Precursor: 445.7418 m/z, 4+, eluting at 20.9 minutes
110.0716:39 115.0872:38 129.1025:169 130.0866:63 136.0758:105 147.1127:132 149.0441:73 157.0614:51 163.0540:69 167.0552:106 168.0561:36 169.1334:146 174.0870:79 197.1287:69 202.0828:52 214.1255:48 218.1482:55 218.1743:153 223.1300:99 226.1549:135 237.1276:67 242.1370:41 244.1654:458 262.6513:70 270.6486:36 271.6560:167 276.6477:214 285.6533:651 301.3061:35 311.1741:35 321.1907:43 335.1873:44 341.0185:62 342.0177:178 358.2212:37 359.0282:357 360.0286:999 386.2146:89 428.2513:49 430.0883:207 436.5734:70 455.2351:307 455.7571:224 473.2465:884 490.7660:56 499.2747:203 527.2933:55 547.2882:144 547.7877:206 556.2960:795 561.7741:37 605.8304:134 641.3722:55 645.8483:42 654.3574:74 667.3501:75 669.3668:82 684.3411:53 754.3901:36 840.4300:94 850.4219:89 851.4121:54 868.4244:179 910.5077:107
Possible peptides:
1. GRTASPVNSPARGTPSPK (confident)
Molecular formula: C74H126N26O25
Calculated monoisotopic mass: 1778.9387 Da
Explained intensity: 61%
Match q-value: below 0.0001
Protein match: Fibronectin type III and SPRY domain-containing protein 1 (Fsd1, Q7TPM6)
Protein's organism: Mus musculus
Observed mass: 1778.938 Da
Order not fixed by the main ion series: G1-A4, P10-T14, P15-S16
Matched peaks: 147.1127 (y1) | 244.1654 (y2) | 428.2513 (y4) | 910.5077 (y9) | 455.7571 (y9^2+) | 499.2747 (y10^2+) | 556.2960 (y11^2+) | 605.8304 (y12^2+) | 654.3574 (y13^2+) | 436.5734 (y13^3+) | 386.2146 (b4) | 473.2465 (b5) | 237.1276 (b5^2+) | 285.6533 (b6^2+) | 669.3668 (b7) | 335.1873 (b7^2+) | 129.1025 (y1-H2O) | 130.0866 (y1-NH3) | 226.1549 (y2-H2O) | 490.7660 (y10-NH3^2+) | 547.2882 (y11-H2O^2+) | 547.7877 (y11-NH3^2+) | 645.8483 (y13-NH3^2+) | 455.2351 (b5-H2O) | 276.6477 (b6-H2O^2+) | 358.2212 (a4) | 641.3722 (a7) | 169.1334 (internal-PV-CO) | 174.0870 (internal-NS-CO) | 197.1287 (internal-PV) | 202.0828 (internal-NS) | 311.1741 (internal-PVN)

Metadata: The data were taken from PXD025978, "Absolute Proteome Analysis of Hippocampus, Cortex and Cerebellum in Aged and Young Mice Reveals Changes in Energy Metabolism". This one is from Mus musculus. Conditions of this sample: strain: C57BL/10J; extract: SDS lysate, MED FASP LysC and trypsin digest. The protease here was trypsin. The spectra come from Q Exactive HF, and fragmentation was by HCD.